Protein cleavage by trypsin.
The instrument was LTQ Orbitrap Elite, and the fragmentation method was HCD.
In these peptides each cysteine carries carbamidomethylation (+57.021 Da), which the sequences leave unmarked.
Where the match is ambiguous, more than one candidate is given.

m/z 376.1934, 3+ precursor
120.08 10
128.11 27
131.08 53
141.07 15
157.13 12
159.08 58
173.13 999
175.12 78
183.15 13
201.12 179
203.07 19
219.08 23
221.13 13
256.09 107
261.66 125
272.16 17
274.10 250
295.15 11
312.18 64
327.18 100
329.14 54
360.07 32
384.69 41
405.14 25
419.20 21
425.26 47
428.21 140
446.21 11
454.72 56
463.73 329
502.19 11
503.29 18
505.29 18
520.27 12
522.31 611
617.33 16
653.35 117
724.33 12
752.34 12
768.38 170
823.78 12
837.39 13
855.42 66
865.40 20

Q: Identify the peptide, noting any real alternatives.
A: SIASDMPIHR
Conf.: confident, 99%

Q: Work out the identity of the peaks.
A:
m/z 131.08: int(AS-CO)
m/z 141.07: int(AS-H2O)
m/z 159.08: int(AS)
m/z 173.13: a_2+
m/z 175.12: y_1+
m/z 201.12: b_2+
m/z 203.07: int(SD)
m/z 256.09: int(ASD-H2O)
m/z 261.66: y_4++
m/z 272.16: b_3+
m/z 274.10: int(ASD)
m/z 295.15: y_2-NH3+
m/z 312.18: y_2+
m/z 327.18: y_5++
m/z 384.69: y_6++
m/z 405.14: int(ASDM)
m/z 419.20: y_7-H2O++
m/z 425.26: y_3+
m/z 428.21: y_7++
m/z 454.72: y_8-H2O++
m/z 463.73: y_8++
m/z 505.29: y_4-NH3+
m/z 520.27: y_9++
m/z 522.31: y_4+
m/z 653.35: y_5+
m/z 768.38: y_6+
m/z 855.42: y_7+

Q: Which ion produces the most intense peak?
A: m/z 173.13 is labelled a_2+, which refers to the first 2 residues (SI), charge 1+, minus CO.

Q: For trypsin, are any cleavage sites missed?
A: It has none.

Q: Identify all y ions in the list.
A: y1, y2, y3, y4, y5, y6, y7, y8 and y9.